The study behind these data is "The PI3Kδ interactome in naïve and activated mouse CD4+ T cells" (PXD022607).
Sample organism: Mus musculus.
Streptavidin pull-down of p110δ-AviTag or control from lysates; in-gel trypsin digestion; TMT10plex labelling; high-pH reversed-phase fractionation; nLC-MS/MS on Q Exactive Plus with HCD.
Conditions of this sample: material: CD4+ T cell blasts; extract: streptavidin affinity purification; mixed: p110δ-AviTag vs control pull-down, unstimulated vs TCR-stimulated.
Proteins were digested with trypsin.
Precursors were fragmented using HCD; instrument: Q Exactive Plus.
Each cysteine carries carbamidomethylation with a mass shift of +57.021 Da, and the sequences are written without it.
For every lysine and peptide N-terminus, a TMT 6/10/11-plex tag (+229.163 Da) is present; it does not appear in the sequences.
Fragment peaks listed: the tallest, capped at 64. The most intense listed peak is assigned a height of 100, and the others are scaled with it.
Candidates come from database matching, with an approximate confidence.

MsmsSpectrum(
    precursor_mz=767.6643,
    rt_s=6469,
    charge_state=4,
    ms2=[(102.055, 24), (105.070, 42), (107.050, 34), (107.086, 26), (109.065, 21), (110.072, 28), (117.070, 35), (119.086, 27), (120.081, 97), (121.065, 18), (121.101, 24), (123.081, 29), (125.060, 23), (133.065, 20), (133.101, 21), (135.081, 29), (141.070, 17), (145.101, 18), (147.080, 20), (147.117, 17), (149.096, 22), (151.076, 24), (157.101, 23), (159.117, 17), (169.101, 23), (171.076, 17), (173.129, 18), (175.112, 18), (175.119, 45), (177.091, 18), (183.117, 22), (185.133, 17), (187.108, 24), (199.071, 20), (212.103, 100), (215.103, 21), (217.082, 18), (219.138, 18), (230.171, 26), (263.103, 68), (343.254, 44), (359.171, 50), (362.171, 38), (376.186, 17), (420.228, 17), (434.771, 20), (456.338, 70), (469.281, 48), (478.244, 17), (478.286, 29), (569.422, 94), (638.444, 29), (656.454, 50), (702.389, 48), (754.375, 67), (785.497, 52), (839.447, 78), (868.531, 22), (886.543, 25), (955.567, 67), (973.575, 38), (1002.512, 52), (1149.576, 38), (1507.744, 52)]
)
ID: LILSETSIFDVLPNFFYHSNQVVR (confidence 99%)
Elemental formula: C141[13C]4H220N33[15N]O39
Error: -3.3 ppm
Intensity explained: 65%
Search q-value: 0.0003
Measured neutral mass: 3066.628 Da
Annotation: 102.06 (imm E) | 110.07 (imm H) | 120.08 (imm F) | 175.12 (y1+) | 187.11 (internal DV-CO) | 199.07 (internal SE-H2O) | 212.10 (internal PN) | 215.10 (internal DV) | 217.08 (internal SE) | 230.17 (whole tag) | 263.10 (internal FD) | 343.25 (b1+) | 359.17 (internal PNF) | 362.17 (internal FDV) | 376.19 (internal IFD) | 420.23 (y7++) | 456.34 (b2+) | 569.42 (b3+) | 638.44 (b4-H2O+) | 656.45 (b4+) | 702.39 (y6+) | 754.38 (y12++) | 785.50 (b5+) | 839.45 (y7+) | 868.53 (b6-H2O+) | 886.54 (b6+) | 955.57 (b7-H2O+) | 973.58 (b7+) | 1002.51 (y8+) | 1149.58 (y9+) | 1507.74 (y12+)